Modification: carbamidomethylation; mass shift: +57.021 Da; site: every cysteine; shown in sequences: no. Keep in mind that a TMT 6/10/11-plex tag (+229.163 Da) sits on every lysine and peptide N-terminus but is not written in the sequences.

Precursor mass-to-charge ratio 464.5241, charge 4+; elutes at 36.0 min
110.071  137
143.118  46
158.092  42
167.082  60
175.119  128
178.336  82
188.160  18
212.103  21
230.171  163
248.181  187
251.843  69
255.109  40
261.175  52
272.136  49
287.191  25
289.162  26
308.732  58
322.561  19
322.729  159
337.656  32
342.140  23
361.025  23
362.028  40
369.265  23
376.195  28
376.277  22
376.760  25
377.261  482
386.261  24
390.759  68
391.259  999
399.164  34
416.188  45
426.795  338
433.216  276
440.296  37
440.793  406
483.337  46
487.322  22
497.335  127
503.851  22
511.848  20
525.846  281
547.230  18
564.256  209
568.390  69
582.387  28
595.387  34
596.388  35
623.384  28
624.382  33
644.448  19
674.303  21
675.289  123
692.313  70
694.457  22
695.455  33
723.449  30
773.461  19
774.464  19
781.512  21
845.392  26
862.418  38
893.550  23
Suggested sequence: GKHVIGLQMGSNR (almost certain, 99%)
PTMs: only the fixed ones
Elemental formula: C74[13C]8H141N23[15N]2O21S
Matched intensity: 62%
Cleavages seen: 12 of 12
Neutral mass: 1854.067 Da
Stretches of unproven order: none
Identified fragments: 391.259 b_3(2+) | 440.793 b_4(2+) | 525.846 b_6(2+) | 433.216 y_4 | 564.256 y_5 | 230.171 tag ion | 322.729 b_2(2+) | 110.071 H immonium | 175.119 y_1 | 497.335 b_5(2+) | 675.289 y_6-17 | 692.313 y_6 | 261.175 b_3(3+) | 272.136 y_2-17 | 416.188 y_4-17 | 158.092 y_1-17 | 862.418 y_8 | 337.656 y_6-18(2+) | 376.195 y_3 | 582.387 b_7(2+) | 289.162 y_2 | 845.392 y_8-17 | 287.191 b_1 | 781.512 b_3 | 674.303 y_6-18 | 644.448 b_2 | 547.230 y_5-17

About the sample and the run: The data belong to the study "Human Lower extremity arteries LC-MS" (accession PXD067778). Sample from Homo sapiens. Digested with trypsin. Setup: TripleTOF 5600, HCD.